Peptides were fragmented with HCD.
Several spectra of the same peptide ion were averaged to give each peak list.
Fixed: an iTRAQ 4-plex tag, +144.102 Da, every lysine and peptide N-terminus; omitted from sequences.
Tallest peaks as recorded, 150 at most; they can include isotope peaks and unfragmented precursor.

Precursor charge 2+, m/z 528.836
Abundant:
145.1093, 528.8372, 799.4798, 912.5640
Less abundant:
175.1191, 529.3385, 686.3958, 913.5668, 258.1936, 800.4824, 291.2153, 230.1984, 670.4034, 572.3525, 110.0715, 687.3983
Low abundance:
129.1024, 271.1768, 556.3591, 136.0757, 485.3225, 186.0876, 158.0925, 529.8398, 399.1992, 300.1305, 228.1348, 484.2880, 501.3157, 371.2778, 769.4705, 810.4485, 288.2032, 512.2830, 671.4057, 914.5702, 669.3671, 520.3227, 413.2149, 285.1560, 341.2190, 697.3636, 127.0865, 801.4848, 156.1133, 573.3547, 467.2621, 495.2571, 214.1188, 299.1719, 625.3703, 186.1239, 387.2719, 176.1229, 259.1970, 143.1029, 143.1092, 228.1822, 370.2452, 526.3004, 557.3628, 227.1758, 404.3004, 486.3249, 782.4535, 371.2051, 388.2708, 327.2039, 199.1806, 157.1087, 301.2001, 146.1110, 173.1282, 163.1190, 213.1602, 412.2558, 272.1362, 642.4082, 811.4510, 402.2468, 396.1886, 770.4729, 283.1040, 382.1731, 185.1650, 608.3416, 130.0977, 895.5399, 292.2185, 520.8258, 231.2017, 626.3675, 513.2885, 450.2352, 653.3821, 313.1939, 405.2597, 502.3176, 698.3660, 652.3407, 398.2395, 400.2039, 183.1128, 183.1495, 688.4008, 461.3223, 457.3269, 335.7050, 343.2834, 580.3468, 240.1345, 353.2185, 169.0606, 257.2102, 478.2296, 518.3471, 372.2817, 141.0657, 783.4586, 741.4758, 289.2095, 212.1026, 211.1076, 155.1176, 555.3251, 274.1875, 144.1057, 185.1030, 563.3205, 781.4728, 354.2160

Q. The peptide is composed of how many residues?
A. Residues: 8.

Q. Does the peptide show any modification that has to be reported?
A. None to report.

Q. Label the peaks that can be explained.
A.
145.1093	intact tag
146.1110	intact tag iso1
157.1087	y1-H2O
158.0925	y1-NH3
175.1191	y1
176.1229	y1 iso1
185.1650	internal-VL-CO
186.0876	internal-NA
186.1239	internal-NV-CO
213.1602	internal-VL
214.1188	internal-NV
228.1348	internal-IN
230.1984	a1
231.2017	a1 iso1
258.1936	b1
259.1970	b1 iso1
271.1768	y2-NH3
285.1560	internal-ANV
288.2032	y2
289.2095	y2 iso1
299.1719	internal-INA
300.1305	internal-NAN
327.2039	internal-NVL
343.2834	a2
370.2452	y3-NH3
371.2778	b2
372.2817	b2 iso1
387.2719	y3
398.2395	internal-ANVL
399.1992	internal-NANV
400.2039	internal-NANV iso1
413.2149	internal-INAN
457.3269	a3
484.2880	y4-NH3
485.3225	b3
486.3249	b3 iso1
501.3157	y4
502.3176	y4 iso1
520.3227	prec-NH3²⁺
520.8258	prec-NH3²⁺ iso1
528.8372	prec²⁺
529.3385	prec²⁺ iso1
529.8398	prec²⁺ iso2
555.3251	y5-NH3
556.3591	b4
557.3628	b4 iso1
572.3525	y5
573.3547	y5 iso1
642.4082	a5
669.3671	y6-NH3
670.4034	b5
671.4057	b5 iso1
686.3958	y6
687.3983	y6 iso1
688.4008	y6 iso2
741.4758	a6
769.4705	b6
770.4729	b6 iso1
782.4535	y7-NH3
783.4586	y7-NH3 iso1
799.4798	y7
800.4824	y7 iso1
801.4848	y7 iso2

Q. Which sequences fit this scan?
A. {"IINANVLR": 0.99}

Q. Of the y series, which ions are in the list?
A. y1, y2, y3, y4, y5, y6 and y7.

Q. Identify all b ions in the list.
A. b1, b2, b3, b4, b5 and b6.

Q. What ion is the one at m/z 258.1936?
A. m/z 258.1936 is identified as b1, representing the first residue (I), charge 1+.